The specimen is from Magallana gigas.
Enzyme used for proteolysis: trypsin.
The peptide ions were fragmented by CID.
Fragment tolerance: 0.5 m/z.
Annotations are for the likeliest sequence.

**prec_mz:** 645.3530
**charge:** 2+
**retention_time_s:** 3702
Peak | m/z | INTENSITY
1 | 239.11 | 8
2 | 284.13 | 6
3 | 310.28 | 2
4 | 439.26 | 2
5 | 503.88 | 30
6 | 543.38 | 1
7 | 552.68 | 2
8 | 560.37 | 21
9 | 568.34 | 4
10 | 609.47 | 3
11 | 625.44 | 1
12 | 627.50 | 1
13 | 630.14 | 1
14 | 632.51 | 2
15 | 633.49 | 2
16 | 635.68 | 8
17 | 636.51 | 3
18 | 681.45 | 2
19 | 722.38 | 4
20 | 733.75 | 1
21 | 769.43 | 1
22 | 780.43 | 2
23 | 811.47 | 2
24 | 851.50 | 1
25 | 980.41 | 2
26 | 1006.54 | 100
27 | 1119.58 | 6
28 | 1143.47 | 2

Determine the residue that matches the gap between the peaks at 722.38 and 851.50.
Taking the difference yields 129.12, in agreement with glutamate (E), residue mass 129.04.

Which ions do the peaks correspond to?
310.28 [y2 +YK], 439.26 [y3 +E], 568.34 [y4 +E], 681.45 [y5 +L], 1006.54 [y8 +PEV], 503.88 [y8(2+)], 1119.58 [y9 +I], 560.37 [y9(2+)], 284.13 [b3 +VAI], 609.47 [b6 +PEV], 722.38 [b7 +L], 851.50 [b8 +E], 1143.47 [b10 +EY]

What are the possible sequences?
VAIPEVLEEYK
Probability correct: 99%

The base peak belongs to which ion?
The ion observed at m/z 1006.54 is y8. It represents the last 8 residues (PEVLEEYK), charge 1+.

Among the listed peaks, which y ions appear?
y2, y3, y4, y5, y8 and y9.